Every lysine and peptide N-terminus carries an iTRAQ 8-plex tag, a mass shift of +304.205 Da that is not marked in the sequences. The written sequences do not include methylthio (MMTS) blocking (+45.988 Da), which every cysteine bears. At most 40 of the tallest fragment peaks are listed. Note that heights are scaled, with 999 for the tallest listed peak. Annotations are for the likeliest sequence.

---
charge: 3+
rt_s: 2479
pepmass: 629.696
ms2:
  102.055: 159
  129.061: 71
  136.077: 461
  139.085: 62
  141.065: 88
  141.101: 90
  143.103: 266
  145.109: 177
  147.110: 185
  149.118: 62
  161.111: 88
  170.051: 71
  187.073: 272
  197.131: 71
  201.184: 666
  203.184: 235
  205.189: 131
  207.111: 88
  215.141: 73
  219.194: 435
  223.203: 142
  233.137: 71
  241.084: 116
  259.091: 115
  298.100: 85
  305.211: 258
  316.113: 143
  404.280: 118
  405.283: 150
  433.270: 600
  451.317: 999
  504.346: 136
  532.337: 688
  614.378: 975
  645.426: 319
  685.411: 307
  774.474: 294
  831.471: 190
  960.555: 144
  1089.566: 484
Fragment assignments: y_1+ = 451.32; y_2+ = 614.38; y_3+ = 685.41; b_1+ = 433.27; b_2+ = 532.34; b_3+ = 645.43; b_4+ = 774.47; b_5+ = 831.47; b_7+ = 1089.57; a_1+ = 405.28; a_2+ = 504.35; internal-EE = 259.09; internal-EGE-H2O = 298.10; internal-EGE = 316.11; imm. E = 102.06; imm. Y = 136.08; tag ion = 305.21
Ranked matches:
#1 QVLEGEEIAYK (very high, 99%)
Modifications: only the fixed ones; Molecular formula: C71[13C]14H139N19[15N]2O26; Calculated mass: 1886.0611 Da; Protein match: Lamin-B2 (LMNB2, Q03252); Residues: 506-516; Species: Homo sapiens; Order not fixed by the main ion series: none

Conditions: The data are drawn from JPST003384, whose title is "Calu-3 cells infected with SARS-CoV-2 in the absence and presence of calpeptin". This sample is of Homo sapiens origin. Protease used: trypsin. Measured on TripleTOF 5600.